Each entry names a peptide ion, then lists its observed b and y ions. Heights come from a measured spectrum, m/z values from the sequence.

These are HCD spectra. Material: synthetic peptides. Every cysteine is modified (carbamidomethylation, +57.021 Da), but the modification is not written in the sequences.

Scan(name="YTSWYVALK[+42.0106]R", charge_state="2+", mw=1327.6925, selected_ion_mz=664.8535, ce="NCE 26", peaks=[(175.119, 7, "y1"), (265.118, 27, "b2"), (345.224, 11, "y2"), (352.150, 5, "b3"), (396.242, 2, "y6(2+)"), (458.309, 18, "y3"), (489.282, 4, "y7(2+)"), (529.346, 59, "y4"), (532.798, 5, "y8(2+)"), (538.230, 8, "b4"), (583.322, 2, "y9(2+)"), (628.414, 74, "y5"), (701.293, 5, "b5"), (791.477, 100, "y6"), (800.361, 2, "b6"), (977.557, 32, "y7"), (1064.589, 75, "y8"), (1165.636, 9, "y9")])

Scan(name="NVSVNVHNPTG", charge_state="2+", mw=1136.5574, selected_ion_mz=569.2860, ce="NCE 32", peaks=[(177.087, 5, "y2"), (214.119, 81, "b2"), (274.140, 25, "y3"), (301.151, 28, "b3"), (388.183, 15, "y4"), (400.219, 15, "b4"), (514.262, 4, "b5"), (525.242, 45, "y5"), (613.330, 4, "b6"), (624.310, 13, "y6"), (738.353, 27, "y7"), (750.389, 7, "b7"), (837.421, 20, "y8"), (864.432, 11, "b8"), (924.453, 100, "y9")])

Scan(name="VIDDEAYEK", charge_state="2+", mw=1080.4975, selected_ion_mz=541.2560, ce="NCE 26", peaks=[(147.113, 1, "y1"), (213.160, 19, "b2"), (276.155, 2, "y2"), (328.187, 2, "b3"), (439.219, 3, "y3"), (491.722, 3, "y8(2+)"), (510.256, 3, "y4"), (639.298, 5, "y5"), (754.325, 8, "y6"), (869.352, 100, "y7"), (982.436, 15, "y8")])

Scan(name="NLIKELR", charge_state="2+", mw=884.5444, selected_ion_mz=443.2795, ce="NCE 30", peaks=[(175.119, 49, "y1"), (228.134, 13, "b2"), (273.174, 10, "y4(2+)"), (288.203, 79, "y2"), (329.716, 9, "y5(2+)"), (356.224, 4, "b6(2+)"), (386.258, 34, "y6(2+)"), (417.246, 100, "y3"), (469.313, 15, "b4"), (545.341, 31, "y4"), (598.356, 7, "b5"), (658.425, 8, "y5"), (711.440, 2, "b6"), (771.509, 13, "y6")])